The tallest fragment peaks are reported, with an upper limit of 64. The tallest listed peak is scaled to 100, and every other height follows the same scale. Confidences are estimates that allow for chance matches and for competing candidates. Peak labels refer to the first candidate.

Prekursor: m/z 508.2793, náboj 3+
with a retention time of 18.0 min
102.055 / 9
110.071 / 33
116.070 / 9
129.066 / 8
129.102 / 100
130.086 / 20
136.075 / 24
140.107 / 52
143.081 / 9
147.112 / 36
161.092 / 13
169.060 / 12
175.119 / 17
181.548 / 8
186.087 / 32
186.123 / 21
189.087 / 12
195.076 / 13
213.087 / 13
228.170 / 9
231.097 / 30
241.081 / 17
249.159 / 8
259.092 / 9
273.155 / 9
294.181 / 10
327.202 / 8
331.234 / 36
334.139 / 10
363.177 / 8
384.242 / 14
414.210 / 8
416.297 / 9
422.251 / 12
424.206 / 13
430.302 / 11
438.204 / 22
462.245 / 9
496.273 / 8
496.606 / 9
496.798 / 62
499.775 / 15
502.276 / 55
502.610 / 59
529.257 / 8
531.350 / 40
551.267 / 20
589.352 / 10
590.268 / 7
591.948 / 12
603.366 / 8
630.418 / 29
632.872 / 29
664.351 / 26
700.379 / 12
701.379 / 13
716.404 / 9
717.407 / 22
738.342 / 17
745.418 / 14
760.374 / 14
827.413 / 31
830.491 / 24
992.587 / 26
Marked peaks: 129.102 -> y1-H2O, 496.798 -> y9^2, 502.610 -> prec-H2O^3 iso1, 502.276 -> prec-H2O^3, 531.350 -> y4, 147.112 -> y1, 331.234 -> y2, 110.071 -> imm. H, 231.097 -> a2, 632.872 -> y12^2, 630.418 -> y5, 992.587 -> y9, 438.204 -> b9-H2O^2, 186.123 -> internal GK, 130.086 -> y1-NH3, 738.342 -> b8-H2O, 241.081 -> b2-H2O, 384.242 -> y6^2, 422.251 -> y12^3, 430.302 -> y3, 589.352 -> y11^2, 259.092 -> b2, 273.155 -> internal SGK, 102.055 -> a1, 462.245 -> internal PGAHV, 129.066 -> internal GA, 363.177 -> internal PGAH
Sequence: EESGKPGAHVTVK(+56.03)K (confidence 90%)
Modified residues: propionylation on K13
Monoisotopic mass: 1521.8151 Da
Matched intensity: 58%
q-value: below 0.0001
Protein match: Heterogeneous nuclear ribonucleoproteins A2/B1 (HNRNPA2B1, P22626)
Residues whose order the peaks leave open: G4-K5, P6-A8

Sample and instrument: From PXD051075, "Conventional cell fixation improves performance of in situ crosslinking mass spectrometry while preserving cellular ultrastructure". The study covers Escherichia coli and Homo sapiens. Sample conditions: strain: A549; material: cells; treatment: no fixation; dose: 1 mM labeling reagent; time: 30 min labeling; medium: Ham's F-12K with 10% FBS. Proteolysis: trypsin. Instrument: Orbitrap Eclipse; fragmentation: HCD.